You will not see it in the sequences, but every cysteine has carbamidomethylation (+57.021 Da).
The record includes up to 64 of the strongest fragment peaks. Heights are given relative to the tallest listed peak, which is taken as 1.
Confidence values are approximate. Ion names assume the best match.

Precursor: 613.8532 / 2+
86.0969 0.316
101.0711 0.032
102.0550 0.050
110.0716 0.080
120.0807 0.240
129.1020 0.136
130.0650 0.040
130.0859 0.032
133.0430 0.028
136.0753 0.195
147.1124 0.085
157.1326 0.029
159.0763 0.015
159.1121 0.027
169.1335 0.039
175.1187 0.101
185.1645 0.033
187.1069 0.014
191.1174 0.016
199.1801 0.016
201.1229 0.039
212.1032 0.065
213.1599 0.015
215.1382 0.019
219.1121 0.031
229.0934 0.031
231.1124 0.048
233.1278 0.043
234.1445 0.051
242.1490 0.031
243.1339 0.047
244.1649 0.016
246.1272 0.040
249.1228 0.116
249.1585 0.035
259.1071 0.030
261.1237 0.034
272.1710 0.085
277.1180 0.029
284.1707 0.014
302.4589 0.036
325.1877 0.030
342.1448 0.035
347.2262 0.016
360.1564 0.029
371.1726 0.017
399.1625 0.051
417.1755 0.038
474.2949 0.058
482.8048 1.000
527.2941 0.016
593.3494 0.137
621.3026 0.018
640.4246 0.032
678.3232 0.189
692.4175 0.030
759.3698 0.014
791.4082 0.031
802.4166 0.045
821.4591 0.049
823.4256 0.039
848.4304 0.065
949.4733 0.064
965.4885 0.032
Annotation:
175.1187,y1
272.1710,y2
640.4246,y5
482.8048,y8++
360.1564,b3
474.2949,y8-NH3++
342.1448,b3-H2O
185.1645,internal IV-CO
212.1032,internal PN
213.1599,internal IV
325.1877,internal PNL
86.0969,imm(L/I)
120.0807,imm(F)
Peptide call: FDPNLIVRPR
How sure: 98%
Modifications: none
Share of listed intensity explained: 46%
Cleavages seen: 5 of 9
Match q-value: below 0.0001
Protein: Ubiquitin carboxyl-terminal hydrolase (100122689, A0A7M7TC85)
Neutral mass: 1225.692 Da
Probably mixed in: EFTGLGNCLSK, 2+, precursor 613.30. Ions: y1 147.1124, y2 234.1445, b2 277.1180, y3 347.2262, y5 621.3026, y6 678.3232, y7 791.4082, y8 848.4304, y9 949.4733

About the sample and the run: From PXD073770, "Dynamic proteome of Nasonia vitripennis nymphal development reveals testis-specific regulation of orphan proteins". The sample material stems from Nasonia vitripennis. Peptides were generated by digestion with trypsin. Data acquired on Q Exactive HF.